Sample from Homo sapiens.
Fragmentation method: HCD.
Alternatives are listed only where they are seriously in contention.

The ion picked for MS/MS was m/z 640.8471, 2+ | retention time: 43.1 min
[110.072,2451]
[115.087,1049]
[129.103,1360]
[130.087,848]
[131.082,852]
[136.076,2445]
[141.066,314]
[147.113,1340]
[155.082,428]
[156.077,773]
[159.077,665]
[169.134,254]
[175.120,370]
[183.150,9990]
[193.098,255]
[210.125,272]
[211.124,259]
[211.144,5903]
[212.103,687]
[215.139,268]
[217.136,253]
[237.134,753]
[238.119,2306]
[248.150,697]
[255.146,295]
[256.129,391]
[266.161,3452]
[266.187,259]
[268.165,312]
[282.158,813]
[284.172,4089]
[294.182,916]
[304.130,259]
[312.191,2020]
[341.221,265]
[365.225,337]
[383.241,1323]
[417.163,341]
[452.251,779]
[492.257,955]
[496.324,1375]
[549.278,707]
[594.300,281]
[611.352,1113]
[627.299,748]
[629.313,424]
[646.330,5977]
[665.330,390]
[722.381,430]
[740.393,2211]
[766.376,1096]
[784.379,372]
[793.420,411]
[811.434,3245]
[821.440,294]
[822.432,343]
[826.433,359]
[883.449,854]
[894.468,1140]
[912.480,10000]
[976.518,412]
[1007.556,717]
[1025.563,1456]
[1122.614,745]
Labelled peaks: y(1) +K = 147.113, y(2) +H = 284.172, y(3) +V = 383.241, y(4) +I = 496.324, y(5) +D = 611.352, y(6) +E = 740.393, y(7) +A = 811.434, y(8) +T = 912.480, y(9) +L = 1025.563, y(10) +P = 1122.614, b(2) +GT = 159.077, b(3) +P = 256.129, y(1)-H2O = 129.103, y(1)-NH3 = 130.087, y(2)-H2O = 266.161, y(6)-H2O = 722.381, y(7)-H2O = 793.420, y(8)-H2O = 894.468, y(9)-H2O = 1007.556, b(2)-H2O = 141.066, b(3)-H2O = 238.119, b(5)-H2O = 452.251, a(2) = 131.082, internal PL-CO = 183.150, internal PL = 211.144, internal LT = 215.139, internal VH = 237.134, internal TPL-H2O = 294.182, internal TPL = 312.191, internal TAED = 417.163, internal PLTAED = 627.299, immonium H = 110.072
Top hit: GTPLTAEDIVHK 99%
Formula: C56H93N15O19; Theoretical neutral mass: 1279.6772 Da; Mass error: +1.9 ppm; Intensity explained: 74%; Bond coverage: 10 of 11; Neutral mass: 1279.680 Da